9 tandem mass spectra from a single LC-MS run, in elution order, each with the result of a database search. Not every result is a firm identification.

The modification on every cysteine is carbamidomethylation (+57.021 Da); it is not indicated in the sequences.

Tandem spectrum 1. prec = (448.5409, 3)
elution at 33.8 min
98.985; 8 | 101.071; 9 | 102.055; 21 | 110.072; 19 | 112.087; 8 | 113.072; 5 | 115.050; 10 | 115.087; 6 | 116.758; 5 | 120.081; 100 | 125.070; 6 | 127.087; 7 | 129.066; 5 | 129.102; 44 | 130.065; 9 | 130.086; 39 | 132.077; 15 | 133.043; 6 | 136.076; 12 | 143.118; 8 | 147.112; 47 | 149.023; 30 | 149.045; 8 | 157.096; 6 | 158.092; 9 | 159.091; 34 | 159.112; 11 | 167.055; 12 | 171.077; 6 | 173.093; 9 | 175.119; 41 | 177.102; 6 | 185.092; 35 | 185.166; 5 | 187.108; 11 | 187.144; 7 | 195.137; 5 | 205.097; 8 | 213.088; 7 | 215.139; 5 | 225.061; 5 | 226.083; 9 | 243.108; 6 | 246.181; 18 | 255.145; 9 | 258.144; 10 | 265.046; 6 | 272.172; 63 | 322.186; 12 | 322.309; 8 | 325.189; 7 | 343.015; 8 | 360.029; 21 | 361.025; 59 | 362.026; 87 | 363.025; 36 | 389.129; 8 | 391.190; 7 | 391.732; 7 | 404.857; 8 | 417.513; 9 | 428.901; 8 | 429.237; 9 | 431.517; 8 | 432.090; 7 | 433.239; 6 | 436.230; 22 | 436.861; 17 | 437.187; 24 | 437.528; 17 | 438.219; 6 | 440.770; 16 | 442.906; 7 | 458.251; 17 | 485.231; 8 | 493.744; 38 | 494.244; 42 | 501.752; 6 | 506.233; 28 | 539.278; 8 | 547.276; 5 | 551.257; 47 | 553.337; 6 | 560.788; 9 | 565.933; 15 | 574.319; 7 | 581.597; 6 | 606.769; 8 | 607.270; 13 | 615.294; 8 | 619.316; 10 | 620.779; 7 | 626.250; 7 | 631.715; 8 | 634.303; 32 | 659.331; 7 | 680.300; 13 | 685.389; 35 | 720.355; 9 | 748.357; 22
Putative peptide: NQDDREQWPR (99%)
Mods: none; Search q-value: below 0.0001; Organism: Mus musculus
Assigned peaks: 272.172 y(2), 551.257 y(8)^2, 494.244 y(7)^2 M+1, 175.119 y(1), 493.744 y(7)^2, 159.091 W immonium, 436.230 y(6)^2, 102.055 E immonium, 458.251 y(3), 255.145 y(2)-NH3, 226.083 b(2)-NH3, 158.092 y(1)-NH3, 101.071 Q immonium, 112.087 R-NH3 immonium, 485.231 y(7)-NH3^2, 606.769 y(9)-NH3^2, 243.108 b(2)

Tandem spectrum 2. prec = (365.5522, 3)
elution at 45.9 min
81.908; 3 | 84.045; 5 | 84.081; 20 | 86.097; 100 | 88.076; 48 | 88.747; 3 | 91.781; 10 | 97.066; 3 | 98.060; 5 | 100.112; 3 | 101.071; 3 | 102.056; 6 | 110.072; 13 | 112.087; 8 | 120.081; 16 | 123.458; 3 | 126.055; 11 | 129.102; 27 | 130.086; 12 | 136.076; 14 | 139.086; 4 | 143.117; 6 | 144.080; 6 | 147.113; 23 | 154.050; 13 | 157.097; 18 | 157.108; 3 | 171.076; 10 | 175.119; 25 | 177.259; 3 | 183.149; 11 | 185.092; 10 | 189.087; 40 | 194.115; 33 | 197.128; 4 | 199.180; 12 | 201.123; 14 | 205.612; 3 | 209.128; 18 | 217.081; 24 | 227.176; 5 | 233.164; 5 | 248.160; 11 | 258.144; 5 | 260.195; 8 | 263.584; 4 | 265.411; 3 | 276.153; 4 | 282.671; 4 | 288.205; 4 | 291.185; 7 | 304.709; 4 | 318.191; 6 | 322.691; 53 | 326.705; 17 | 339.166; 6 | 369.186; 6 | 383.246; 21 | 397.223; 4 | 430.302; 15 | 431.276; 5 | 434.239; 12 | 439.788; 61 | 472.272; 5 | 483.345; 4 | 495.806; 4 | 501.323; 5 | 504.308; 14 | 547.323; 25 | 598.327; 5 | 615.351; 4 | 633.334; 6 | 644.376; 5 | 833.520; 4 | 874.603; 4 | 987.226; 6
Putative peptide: SELLAHLRR (99%)
Mods: none; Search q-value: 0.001; Organism: Mus musculus
Assigned peaks: 86.097 L/I immonium, 439.788 y(7)^2, 189.087 a(2), 175.119 y(1), 217.081 b(2), 383.246 y(6)^2, 326.705 y(5)^2, 504.308 y(8)^2, 110.072 H immonium, 112.087 R-NH3 immonium, 291.185 y(4)^2, 633.334 b(6)-H2O, 102.056 E immonium, 318.191 y(5)-NH3^2, 431.276 y(7)-NH3^2, 84.045 E-H2O immonium, 282.671 y(4)-NH3^2, 157.108 y(1)-H2O

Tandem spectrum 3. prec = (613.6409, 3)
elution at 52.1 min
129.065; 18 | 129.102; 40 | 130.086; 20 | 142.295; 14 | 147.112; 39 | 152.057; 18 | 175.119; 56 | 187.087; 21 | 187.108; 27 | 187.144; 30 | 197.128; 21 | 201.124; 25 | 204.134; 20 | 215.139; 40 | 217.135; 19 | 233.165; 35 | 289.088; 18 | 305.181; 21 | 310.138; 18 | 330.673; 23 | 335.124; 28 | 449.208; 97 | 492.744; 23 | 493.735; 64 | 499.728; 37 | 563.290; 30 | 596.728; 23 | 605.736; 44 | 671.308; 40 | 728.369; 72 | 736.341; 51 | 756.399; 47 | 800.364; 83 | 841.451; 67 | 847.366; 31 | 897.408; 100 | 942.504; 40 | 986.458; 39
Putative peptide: ERPPTFLTPEGNESHK (90%)
Mods: none; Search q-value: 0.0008; Organism: Mus musculus
Assigned peaks: 897.408 y(8), 449.208 y(8)^2, 800.364 y(7), 728.369 b(6), 841.451 b(7), 942.504 b(8), 215.139 internal-LT, 671.308 y(6), 129.102 y(1)-H2O, 147.112 y(1), 499.728 y(9)^2, 187.144 internal-LT-CO, 563.290 b(5)-H2O, 197.128 internal-LT-H2O, 130.086 y(1)-NH3

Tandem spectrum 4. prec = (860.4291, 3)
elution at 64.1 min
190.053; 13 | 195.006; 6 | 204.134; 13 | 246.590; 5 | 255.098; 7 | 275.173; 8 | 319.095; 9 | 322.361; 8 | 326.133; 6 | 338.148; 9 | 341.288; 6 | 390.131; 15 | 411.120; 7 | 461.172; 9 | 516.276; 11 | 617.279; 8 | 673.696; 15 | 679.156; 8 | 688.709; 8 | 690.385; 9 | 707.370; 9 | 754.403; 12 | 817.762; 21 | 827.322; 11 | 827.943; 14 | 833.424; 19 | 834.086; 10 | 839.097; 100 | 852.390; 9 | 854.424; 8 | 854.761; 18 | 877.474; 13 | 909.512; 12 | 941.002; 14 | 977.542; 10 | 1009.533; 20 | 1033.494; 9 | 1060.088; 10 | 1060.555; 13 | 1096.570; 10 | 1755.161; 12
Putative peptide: [Acetyl]-M[Oxidation]EAATHQVGM[Oxidation]AGPRPVVLSGPSGAGK (90%)
Mods: acetylation on the N-terminus, oxidation on M1 and oxidation on M10; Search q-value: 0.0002; Organism: Mus musculus
Assigned peaks: 839.097 prec-CH4SO^3, 1009.533 y(21)^2, 854.761 prec-NH3^3, 390.131 b(3), 941.002 y(20)^2, 204.134 y(2), 190.053 b(1), 754.403 y(24)^3, 516.276 y(6), 461.172 b(4), 319.095 b(2), 275.173 y(3), 854.424 prec-H2O^3, 255.098 b(2)-CH4SO, 326.133 b(3)-CH4SO

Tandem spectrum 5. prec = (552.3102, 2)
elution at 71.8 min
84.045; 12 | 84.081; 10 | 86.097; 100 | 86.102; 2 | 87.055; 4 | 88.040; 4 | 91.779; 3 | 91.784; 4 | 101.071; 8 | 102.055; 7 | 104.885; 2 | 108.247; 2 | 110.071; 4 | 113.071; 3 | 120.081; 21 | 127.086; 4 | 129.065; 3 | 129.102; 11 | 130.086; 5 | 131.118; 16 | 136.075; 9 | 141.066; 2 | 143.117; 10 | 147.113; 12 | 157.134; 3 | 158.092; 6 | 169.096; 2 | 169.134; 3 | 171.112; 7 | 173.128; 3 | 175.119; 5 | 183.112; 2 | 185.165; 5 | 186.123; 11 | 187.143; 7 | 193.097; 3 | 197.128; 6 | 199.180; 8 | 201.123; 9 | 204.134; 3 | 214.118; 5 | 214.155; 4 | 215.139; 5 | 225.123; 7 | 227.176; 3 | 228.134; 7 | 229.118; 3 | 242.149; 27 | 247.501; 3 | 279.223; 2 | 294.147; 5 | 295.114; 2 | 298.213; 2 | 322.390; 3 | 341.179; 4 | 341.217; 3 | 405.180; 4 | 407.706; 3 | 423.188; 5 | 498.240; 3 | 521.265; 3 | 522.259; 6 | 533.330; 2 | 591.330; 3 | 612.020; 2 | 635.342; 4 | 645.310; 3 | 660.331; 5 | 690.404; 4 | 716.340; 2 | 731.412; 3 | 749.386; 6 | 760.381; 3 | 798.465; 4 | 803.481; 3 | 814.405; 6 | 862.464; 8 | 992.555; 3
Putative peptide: LQLNIVEM[Oxidation]K (99%)
Mods: oxidation on M8; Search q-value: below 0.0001; Organism: Mus musculus
Assigned peaks: 86.097 L/I immonium, 242.149 b(2), 147.113 y(1), 84.045 E-H2O immonium, 129.102 y(1)-H2O, 84.081 K-NH3 immonium, 101.071 Q immonium, 862.464 y(7), 102.055 E immonium, 225.123 b(2)-NH3, 522.259 y(4), 749.386 y(6), 294.147 y(2), 130.086 y(1)-NH3, 423.188 y(3), 798.465 y(7)-CH4SO, 635.342 y(5), 87.055 N immonium, 214.155 a(2), 405.180 y(3)-H2O, 341.217 internal-LNI

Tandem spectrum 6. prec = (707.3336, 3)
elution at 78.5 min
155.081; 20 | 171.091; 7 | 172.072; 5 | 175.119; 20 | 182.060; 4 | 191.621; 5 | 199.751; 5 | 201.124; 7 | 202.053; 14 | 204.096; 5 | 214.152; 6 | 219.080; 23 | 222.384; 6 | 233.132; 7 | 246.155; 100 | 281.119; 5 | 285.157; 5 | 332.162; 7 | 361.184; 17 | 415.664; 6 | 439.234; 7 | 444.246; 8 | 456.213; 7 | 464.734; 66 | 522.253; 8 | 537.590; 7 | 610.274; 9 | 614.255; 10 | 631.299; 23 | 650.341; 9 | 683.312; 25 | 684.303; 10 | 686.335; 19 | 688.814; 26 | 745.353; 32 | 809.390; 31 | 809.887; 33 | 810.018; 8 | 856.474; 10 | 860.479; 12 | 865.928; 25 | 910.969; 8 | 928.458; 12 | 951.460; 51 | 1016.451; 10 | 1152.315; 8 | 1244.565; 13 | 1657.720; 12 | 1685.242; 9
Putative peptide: AM[Oxidation]GNLQIDFADPQRADDAR (99%)
Mods: oxidation on M2; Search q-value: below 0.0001; Organism: Mus musculus
Assigned peaks: 246.155 y(2), 464.734 y(8)^2, 951.460 y(17)^2, 809.887 y(14)^2 M+1, 745.353 y(13)^2, 809.390 y(14)^2, 688.814 y(12)^2, 865.928 y(15)^2, 683.312 internal-PQRADD, 631.299 y(11)^2, 219.080 b(2), 155.081 b(2)-CH4SO, 175.119 y(1), 361.184 y(3), 1244.565 y(11)-NH3, 928.458 y(8), 614.255 b(6)-NH3, 1016.451 y(18)-NH3^2, 522.253 y(9)^2, 172.072 internal-GN, 285.157 internal-GNL

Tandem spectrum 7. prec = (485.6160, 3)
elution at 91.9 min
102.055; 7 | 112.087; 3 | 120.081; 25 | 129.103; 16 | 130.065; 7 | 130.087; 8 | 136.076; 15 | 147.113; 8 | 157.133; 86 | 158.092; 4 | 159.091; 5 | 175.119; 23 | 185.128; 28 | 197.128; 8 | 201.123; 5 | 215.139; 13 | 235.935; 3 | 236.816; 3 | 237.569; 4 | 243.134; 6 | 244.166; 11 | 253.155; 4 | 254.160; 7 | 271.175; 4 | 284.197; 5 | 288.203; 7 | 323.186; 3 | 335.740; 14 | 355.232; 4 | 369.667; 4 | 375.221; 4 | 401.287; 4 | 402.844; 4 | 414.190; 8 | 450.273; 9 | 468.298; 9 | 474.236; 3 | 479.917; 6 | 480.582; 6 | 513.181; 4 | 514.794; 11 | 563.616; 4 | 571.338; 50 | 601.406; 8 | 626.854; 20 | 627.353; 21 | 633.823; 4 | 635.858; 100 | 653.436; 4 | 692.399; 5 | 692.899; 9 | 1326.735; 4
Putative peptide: ALELENDRLLLR (99%)
Mods: none; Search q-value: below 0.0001; Organism: Mus musculus
Assigned peaks: 635.858 y(10)^2, 157.133 a(2), 571.338 y(9)^2, 185.128 b(2), 175.119 y(1), 627.353 y(10)-H2O^2 M+1, 626.854 y(10)-H2O^2, 335.740 y(5)^2, 215.139 internal-LE-CO, 514.794 y(8)^2, 450.273 y(7)^2, 288.203 y(2), 102.055 E immonium, 243.134 internal-LE, 692.399 y(11)^2, 401.287 y(3), 271.175 y(2)-NH3, 158.092 y(1)-NH3, 112.087 R-NH3 immonium

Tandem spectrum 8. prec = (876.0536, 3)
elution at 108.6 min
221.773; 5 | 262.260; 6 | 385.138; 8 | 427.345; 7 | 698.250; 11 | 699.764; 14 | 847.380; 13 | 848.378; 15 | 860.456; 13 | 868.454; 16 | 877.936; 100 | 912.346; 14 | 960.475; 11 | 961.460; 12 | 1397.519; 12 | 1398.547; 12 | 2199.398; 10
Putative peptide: QICPFGSGIIVGPDDSAVDM[Oxidation]DECK (60%) or something else (40%)
Assigned peaks: 912.346 y(7), 847.380 b(8), 1397.519 y(12), 698.250 y(5), 385.138 internal-GPDD

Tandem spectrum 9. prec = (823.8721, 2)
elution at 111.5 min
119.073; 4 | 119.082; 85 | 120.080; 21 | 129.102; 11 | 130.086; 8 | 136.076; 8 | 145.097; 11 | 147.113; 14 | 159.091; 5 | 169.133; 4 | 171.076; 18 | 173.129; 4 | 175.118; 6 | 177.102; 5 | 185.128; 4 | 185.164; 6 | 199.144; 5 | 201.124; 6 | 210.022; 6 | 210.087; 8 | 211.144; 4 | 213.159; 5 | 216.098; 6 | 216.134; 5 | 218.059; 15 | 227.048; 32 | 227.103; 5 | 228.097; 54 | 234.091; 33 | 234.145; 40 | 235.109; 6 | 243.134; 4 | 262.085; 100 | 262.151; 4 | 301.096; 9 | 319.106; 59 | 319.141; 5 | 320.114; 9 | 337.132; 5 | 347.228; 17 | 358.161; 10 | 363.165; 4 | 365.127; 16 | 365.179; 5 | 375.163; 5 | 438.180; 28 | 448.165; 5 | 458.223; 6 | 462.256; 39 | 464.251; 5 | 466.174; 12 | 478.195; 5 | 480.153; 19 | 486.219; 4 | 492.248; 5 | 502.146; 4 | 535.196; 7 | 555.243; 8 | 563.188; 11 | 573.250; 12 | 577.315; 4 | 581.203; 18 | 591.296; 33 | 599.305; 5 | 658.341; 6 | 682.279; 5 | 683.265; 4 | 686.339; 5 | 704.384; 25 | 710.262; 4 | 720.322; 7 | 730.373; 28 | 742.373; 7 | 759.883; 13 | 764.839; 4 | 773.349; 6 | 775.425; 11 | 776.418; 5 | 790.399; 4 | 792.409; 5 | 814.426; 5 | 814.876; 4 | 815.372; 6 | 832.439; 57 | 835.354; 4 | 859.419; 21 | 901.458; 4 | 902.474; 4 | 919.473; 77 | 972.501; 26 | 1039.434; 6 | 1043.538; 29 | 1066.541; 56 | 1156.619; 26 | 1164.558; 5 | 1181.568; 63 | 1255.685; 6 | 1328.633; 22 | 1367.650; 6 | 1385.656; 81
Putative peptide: TCGFDFSGALEDISK (99%)
Mods: only the fixed ones; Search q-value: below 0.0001; Organism: Mus musculus
Assigned peaks: 262.085 b(2), 1385.656 y(13), 919.473 y(9), 1181.568 y(11), 319.106 b(3), 832.439 y(8), 1066.541 y(10), 234.145 y(2), 462.256 y(4), 234.091 a(2), 591.296 y(5), 438.180 a(4), 704.384 y(6), 1328.633 y(12), 120.080 F immonium, 480.153 internal-CGFD, 581.203 b(5), 347.228 y(3), 365.127 internal-CGF, 218.059 internal-CG, 147.113 y(1), 466.174 b(4), 775.425 y(7), 129.102 y(1)-H2O, 563.188 b(5)-H2O, 358.161 internal-LED, 301.096 b(3)-H2O, 130.086 y(1)-NH3, 773.349 y(14)^2, 1367.650 y(13)-H2O, 216.098 internal-SGA, 235.109 internal-FS, 201.124 internal-IS, 216.134 y(2)-H2O, 814.426 y(8)-H2O, 448.165 b(4)-H2O, 185.128 internal-AL, 243.134 internal-LE, 710.262 b(6)-H2O, 901.458 y(9)-H2O, 363.165 internal-FSGA, 173.129 internal-IS-CO, 764.839 y(14)-NH3^2

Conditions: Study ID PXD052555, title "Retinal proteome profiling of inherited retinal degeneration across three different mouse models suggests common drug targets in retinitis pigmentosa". The sample material stems from Mus musculus. Retinal proteomes of inherited retinal degeneration mouse models were compared with age- and sex-matched wild-type mice to find shared disease pathways and possible drug targets in retinitis pigmentosa. This set holds the rd10 cohort reared in darkness to postnatal day 28, then moved to cyclic light and sampled at postnatal day 38, with 6 rd10 and 6 wild-type retinas analysed by data-dependent acquisition. Frozen retinas ground in liquid nitrogen, lysed in SDC buffer, reduced with TCEP, alkylated with chloroacetamide, digested with Lys-C and trypsin, desalted on C18; label-free DDA LC-MS/MS on Q Exactive, MaxQuant/MaxLFQ quantification. Proteolytic enzyme: trypsin. Measured on Q Exactive (HCD).